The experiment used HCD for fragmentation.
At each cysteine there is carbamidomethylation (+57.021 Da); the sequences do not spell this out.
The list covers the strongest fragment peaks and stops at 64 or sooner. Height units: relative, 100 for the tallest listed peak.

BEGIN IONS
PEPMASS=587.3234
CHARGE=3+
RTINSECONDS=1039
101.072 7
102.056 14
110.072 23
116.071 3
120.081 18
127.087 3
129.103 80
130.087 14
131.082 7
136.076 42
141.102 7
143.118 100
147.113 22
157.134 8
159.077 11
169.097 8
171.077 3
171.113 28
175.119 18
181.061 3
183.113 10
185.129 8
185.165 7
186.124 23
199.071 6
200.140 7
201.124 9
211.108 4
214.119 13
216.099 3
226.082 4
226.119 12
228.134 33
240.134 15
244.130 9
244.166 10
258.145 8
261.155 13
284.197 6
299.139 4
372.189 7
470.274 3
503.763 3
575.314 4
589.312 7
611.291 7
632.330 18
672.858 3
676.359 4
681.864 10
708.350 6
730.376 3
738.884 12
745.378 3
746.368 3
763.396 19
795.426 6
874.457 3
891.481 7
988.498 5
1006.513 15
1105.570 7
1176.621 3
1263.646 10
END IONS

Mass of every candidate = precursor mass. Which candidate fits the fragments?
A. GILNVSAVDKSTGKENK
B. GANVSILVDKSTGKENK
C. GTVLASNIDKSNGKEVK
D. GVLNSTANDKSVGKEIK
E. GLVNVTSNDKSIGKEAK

GILNVSAVDKSTGKENK, option A. Matched fragment ions of the b and y series: 18 for A, 10 for B, 3 for C, 1 for D and 4 for E.

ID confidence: 99%
Ion assignments: 147.113: y(1); 261.155: y(2); 131.082: y(2)^2+; 575.314: y(5); 676.359: y(6); 763.396: y(7); 891.481: y(8); 1006.513: y(9); 503.763: y(9)^2+; 1105.570: y(10); 1176.621: y(11); 1263.646: y(12); 632.330: y(12)^2+; 681.864: y(13)^2+; 738.884: y(14)^2+; 795.426: y(15)^2+; 171.113: b(2); 284.197: b(3); 129.103: y(1)-18; 130.087: y(1)-17; 244.130: y(2)-17; 372.189: y(3)-18; 745.378: y(7)-18; 746.368: y(7)-17; 874.457: y(8)-17; 988.498: y(9)-18; 672.858: y(13)-18^2+; 730.376: y(14)-17^2+; 143.118: a(2); 159.077: internal SA; 186.124: internal GK; 200.140: internal LN-28; 214.119: internal NV; 228.134: internal LN; 240.134: internal KE-18; 258.145: internal KE; 102.056: immonium E